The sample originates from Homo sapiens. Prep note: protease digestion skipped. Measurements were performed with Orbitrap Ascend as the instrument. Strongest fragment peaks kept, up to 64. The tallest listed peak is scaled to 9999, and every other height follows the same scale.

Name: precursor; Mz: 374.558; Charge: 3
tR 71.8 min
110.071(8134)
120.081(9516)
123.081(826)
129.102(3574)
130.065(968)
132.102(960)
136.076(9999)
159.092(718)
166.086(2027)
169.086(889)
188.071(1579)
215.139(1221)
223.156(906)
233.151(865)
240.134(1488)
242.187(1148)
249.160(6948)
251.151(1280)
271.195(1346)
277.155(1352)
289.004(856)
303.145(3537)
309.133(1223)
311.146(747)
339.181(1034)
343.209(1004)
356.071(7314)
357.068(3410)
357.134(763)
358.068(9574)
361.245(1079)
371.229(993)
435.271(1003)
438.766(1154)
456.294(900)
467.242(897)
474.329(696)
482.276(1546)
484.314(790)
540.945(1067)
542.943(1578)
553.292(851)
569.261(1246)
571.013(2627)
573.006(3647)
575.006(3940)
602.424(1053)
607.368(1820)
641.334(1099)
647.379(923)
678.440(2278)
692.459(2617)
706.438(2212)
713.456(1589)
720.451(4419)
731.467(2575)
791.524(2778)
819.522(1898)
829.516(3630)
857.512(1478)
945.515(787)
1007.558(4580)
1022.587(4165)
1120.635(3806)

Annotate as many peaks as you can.
110.071 imm(H), 120.081 imm(F), 166.086 y1, 303.145 y2, 343.209 b3, 456.294 b4, 553.292 y4, 678.440 a6, 706.438 b6, 791.524 a7, 819.522 b7, 1022.587 y8

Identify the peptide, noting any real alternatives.
VSRLLHLHF, high, 99%
Another precursor seems to contribute: IYLEKLKTI, charge 3, m/z 374.24; its peaks: 132.102 y1, 233.151 y2, 277.155 b2, 361.245 y3, 474.329 y4, 602.424 y5, 647.379 b5, 731.467 y6